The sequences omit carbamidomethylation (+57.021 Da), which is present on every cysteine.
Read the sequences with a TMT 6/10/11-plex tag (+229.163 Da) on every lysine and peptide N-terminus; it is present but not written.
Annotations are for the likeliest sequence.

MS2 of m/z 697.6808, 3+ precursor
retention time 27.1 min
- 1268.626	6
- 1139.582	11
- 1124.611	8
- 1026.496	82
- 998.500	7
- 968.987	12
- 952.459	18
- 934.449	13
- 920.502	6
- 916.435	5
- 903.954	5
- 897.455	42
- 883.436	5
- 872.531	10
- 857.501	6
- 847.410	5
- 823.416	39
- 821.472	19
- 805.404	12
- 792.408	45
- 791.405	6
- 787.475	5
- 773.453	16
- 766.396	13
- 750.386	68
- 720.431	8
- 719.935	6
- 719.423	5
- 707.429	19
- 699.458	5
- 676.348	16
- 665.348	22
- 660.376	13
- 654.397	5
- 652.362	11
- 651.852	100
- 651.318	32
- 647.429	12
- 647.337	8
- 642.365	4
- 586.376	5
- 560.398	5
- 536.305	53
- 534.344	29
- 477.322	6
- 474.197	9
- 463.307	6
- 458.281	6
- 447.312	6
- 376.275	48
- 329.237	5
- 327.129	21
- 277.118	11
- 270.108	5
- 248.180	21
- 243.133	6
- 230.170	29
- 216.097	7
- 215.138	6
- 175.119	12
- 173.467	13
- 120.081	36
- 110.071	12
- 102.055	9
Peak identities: imm. E = 102.055, imm. F = 120.081, int(EI-CO) = 215.138, whole tag = 230.170, int(EI) = 243.133, int(FE) = 277.118, y1+ = 376.275, y2+ = 536.305, y3-H2O+ = 647.337, b3+ = 651.318, y3+ = 665.348, b4+ = 750.386, y4+ = 766.396, y5-H2O+ = 805.404, y5+ = 823.416, b5+ = 897.455, y6-H2O+ = 934.449, y6+ = 952.459, a6+ = 998.500, b6+ = 1026.496, b7+ = 1139.582, b8+ = 1268.626
Proposed sequence: YEEVFEIEGTECK
Conf.: 99%
Close rivals: nothing close
Intensity explained: 52%
Bonds covered: 10 of 12
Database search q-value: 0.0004
Source protein: Isoleucine--tRNA ligase, mitochondrial (CTHT_0073700, G0SHX4)
Location: 1325-1337
Organism: Chaetomium thermophilum
Precursor neutral mass: 2090.021 Da
Order not shown by the fragments: Y1-E3

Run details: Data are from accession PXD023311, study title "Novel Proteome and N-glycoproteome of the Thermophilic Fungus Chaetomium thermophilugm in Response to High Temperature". Sampled organism(s): Thermochaetoides thermophila. Sample details: strain: CGMCC 3.17990; material: mycelium; medium: CCM medium; time: 3 days growth; temperature: 30, 50 and 55 °C mixed in one TMT set; fraction: 2. Enzymatic digestion was performed using trypsin. The peptide ions were fragmented by HCD; the mass spectrometer was Q Exactive Plus.